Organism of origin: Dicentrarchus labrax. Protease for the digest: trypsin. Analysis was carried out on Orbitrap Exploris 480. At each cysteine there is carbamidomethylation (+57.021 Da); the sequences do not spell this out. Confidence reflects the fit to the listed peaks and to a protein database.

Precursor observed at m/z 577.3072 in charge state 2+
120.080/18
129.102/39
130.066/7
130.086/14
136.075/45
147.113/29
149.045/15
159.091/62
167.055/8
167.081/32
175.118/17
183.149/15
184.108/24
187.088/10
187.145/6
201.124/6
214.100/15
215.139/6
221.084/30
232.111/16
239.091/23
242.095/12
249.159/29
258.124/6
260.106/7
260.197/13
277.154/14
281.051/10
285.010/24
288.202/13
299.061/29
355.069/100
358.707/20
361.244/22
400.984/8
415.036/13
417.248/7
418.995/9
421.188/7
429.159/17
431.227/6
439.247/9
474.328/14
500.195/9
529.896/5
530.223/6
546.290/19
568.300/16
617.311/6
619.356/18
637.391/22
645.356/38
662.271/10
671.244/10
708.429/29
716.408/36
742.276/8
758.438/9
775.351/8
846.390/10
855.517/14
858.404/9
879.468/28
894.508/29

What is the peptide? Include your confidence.
QMWAYITIK
Confidence: 0.99

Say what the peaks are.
{"129.102": "y1-H2O", "130.086": "y1-NH3", "136.075": "immonium Y", "147.113": "y1", "159.091": "immonium W", "232.111": "a2", "242.095": "b2-H2O", "260.106": "b2", "260.197": "y2", "361.244": "y3", "421.188": "internal WAY", "429.159": "b3-NH3", "439.247": "y7-NH3²⁺", "474.328": "y4", "500.195": "b4-NH3", "568.300": "p-H2O²⁺", "637.391": "y5", "662.271": "b5-H2O", "708.429": "y6", "894.508": "y7"}

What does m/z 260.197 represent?
The signal at m/z 260.197 is annotated y2: the last 2 residues (IK), charge 1+.

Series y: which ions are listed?
y1, y2, y3, y4, y5, y6 and y7.